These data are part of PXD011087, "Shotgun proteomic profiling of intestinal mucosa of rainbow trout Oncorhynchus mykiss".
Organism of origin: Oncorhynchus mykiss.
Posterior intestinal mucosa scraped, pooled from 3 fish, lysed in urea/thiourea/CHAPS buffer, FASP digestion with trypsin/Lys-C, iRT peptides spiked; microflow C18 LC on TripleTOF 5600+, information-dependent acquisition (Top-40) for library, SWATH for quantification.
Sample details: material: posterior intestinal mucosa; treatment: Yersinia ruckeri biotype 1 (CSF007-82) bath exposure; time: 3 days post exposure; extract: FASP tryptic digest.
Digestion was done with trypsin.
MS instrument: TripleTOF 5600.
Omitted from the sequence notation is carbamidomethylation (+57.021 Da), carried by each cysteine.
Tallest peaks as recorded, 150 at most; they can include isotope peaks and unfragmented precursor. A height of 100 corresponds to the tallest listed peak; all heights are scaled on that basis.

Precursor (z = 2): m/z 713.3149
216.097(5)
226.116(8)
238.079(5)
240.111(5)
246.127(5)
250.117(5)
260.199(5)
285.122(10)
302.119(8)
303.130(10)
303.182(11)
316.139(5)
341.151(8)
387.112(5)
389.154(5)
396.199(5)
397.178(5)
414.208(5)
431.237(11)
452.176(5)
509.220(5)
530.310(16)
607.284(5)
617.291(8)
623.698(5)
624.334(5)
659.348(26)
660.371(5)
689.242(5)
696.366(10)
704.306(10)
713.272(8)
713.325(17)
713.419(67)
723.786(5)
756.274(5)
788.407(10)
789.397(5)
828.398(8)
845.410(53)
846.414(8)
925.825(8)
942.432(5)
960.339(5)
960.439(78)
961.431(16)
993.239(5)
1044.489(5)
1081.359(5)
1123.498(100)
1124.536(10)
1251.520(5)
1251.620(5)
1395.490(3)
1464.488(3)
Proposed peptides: {"SSQYDGEEVQQR": "very strong"}
Formula: C57H88N18O25
Calculated monoisotopic mass: 1424.6168 Da
Error: -1.1 ppm
Share of listed intensity explained: 52%
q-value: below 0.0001
Precursor neutral mass: 1424.615 Da
Stretches of unproven order: S1-Q3, G6-E7
Explained peaks: int(SQ) (216.097), b3-H2O+ (285.122), b3+ (303.130), y2+ (303.182), y3-NH3+ (414.208), y3+ (431.237), y4+ (530.310), y5+ (659.348), p-H2O++ (704.306), y7+ (845.410), y7+ M+1 (846.414), y8-H2O+ (942.432), y8+ (960.439), y9+ (1123.498), b11+ (1251.520)